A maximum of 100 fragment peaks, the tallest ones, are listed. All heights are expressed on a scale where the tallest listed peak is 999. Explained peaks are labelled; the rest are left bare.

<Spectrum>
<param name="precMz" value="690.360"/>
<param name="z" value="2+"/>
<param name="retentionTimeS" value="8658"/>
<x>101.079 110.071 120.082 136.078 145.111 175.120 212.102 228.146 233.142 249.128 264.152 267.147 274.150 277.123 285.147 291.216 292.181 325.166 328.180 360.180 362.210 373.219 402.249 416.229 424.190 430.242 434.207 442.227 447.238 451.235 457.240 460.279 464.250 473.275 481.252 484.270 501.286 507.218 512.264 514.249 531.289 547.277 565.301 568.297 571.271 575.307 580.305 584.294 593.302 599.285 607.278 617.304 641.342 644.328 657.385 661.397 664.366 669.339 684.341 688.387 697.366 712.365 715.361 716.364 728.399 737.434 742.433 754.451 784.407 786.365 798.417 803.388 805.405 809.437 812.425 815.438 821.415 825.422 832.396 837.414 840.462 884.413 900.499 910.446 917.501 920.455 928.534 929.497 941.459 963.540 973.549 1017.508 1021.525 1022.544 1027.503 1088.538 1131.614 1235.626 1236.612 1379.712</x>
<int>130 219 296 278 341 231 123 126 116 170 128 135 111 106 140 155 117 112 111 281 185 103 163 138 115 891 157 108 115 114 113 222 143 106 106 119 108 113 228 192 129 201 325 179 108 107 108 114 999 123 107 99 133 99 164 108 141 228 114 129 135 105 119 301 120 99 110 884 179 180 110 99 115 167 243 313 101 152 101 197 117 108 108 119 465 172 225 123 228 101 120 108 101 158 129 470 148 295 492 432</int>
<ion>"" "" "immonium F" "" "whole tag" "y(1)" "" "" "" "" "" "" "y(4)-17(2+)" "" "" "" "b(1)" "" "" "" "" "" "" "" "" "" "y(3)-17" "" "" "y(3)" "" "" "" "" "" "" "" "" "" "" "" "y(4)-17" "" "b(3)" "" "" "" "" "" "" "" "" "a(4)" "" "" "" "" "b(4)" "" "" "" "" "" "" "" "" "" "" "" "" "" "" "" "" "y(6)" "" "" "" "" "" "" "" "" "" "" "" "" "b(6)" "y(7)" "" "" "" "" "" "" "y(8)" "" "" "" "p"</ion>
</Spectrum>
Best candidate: (itraq4)-FFETFLFER (confidence 90%)
Elemental formula: C66[13C]3H94N13[15N]O16; Intensity explained: 19%; Cleavages seen: 6 of 8; Source protein: DUF4062 domain-containing protein (DN052_03540, A0A2W1KSD6); Location: 32-40; Species: Acidithiobacillus ferrooxidans; Measured neutral mass: 1378.705 Da; Residues the ladder does not order: F5-L6, F7-E8

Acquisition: Sample organism: Acidithiobacillus ferrooxidans ATCC 53993. Sample details: strain: ATCC 53993; material: cells; itraq mix: control (114), adapted to 100 mM CdSO4 (115), 60 min shock in 75 mM CdSO4 (116). For digestion, trypsin was used. Spectrometer: TripleTOF 5600.